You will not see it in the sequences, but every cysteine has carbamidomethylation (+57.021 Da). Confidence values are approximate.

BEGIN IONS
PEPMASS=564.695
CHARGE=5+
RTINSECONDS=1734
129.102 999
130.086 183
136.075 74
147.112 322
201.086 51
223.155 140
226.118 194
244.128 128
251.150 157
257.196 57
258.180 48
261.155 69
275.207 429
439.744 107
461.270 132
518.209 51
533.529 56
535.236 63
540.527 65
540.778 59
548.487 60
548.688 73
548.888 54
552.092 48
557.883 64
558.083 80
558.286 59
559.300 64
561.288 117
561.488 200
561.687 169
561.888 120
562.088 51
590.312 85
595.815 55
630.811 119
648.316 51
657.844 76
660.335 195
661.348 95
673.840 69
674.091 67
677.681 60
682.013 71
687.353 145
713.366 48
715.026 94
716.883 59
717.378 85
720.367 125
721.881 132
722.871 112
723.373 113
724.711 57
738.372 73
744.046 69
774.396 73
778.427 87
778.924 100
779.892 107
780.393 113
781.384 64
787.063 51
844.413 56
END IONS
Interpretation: KM[+15.9949]QMLKLDKENALDRAEQAEADKK
Est. probability: 0.35
Lower-ranked matches: KMQM[+15.9949]LKLDKENALDRAEQAEADKK (0.30); KMQM[+15.9949]LKLDKENAIDRAEQAEADKK (0.30)
Neutral mass: 2818.439 Da
Peaks accounted for, taking the likeliest candidate: 129.102 (y(1)-H2O+), 130.086 (y(1)-NH3+), 147.112 (y(1)+), 257.196 (y(2)-H2O+), 258.180 (y(2)-NH3+), 275.207 (y(2)+), 461.270 (y(4)+), 518.209 (b(4)-NH3+), 535.236 (b(4)+), 561.288 (prec-NH3^5), 561.488 (prec-NH3^5 13C), 561.687 (prec-NH3^5 13C2), 561.888 (prec-NH3^5 13C3), 590.312 (y(5)+), 630.811 (y(11)++), 648.316 (b(5)+), 661.348 (y(6)+), 677.681 (b(17)+++), 682.013 (y(18)+++), 687.353 (y(12)++), 720.367 (b(18)+++), 722.871 (y(13)++), 723.373 (y(13)++ 13C), 724.711 (y(19)+++), 744.046 (b(19)+++), 779.892 (y(14)++), 780.393 (y(14)++ 13C), 787.063 (b(20)+++), 844.413 (y(15)++)

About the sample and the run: Organism(s): Homo sapiens. Experimental condition: clinical group: histologically normal; time: fetal; material: heart; extract: basic reversed-phase peptide fractionation; method: basic reversed-phase fractionation, LTQ Orbitrap Elite; fraction: 16. Proteins were proteolysed with trypsin. Ion dissociation was performed by HCD.